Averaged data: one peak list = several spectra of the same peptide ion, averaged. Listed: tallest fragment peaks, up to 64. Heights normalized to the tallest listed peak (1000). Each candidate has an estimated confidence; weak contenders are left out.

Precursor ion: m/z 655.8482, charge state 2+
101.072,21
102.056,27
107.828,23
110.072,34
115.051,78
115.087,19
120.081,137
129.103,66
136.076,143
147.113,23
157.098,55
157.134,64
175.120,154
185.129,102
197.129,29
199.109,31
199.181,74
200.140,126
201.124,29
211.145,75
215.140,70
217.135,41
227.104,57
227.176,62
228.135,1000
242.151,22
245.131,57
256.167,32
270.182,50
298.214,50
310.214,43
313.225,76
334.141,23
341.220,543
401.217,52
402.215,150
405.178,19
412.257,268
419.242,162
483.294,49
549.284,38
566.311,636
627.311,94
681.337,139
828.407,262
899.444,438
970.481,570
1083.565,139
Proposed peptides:
* (+43.01)-ALLAAFDFPFR: 99%
Modifications: carbamylation on the N-terminus
Elemental formula: C64H91N15O15
Intensity explained: 85%
Protein match: Large ribosomal subunit protein uL5 (rplE, P62399)
Taxon: Escherichia coli
Peak labels: 228.135 b2+; 566.311 y4+; 970.481 y8+; 341.220 b3+; 899.444 y7+; 412.257 b4+; 828.407 y6+; 419.242 y3+; 175.120 y1+; 402.215 y3-NH3+; 1083.565 y9+; 681.337 y5+; 120.081 Imm-F; 200.140 a2+; 185.129 internal LA; 115.051 b1+; 313.225 a3+; 199.181 internal LL-CO; 157.134 internal LA-CO; 227.176 internal LL; 245.131 internal FP; 298.214 internal LLA; 483.294 b5+; 217.135 internal FP-CO; 549.284 y4-NH3+; 256.167 internal LAA; 334.141 internal AFD; 405.178 internal AAFD

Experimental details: Sample origin: Escherichia coli. Fragmentation type: HCD.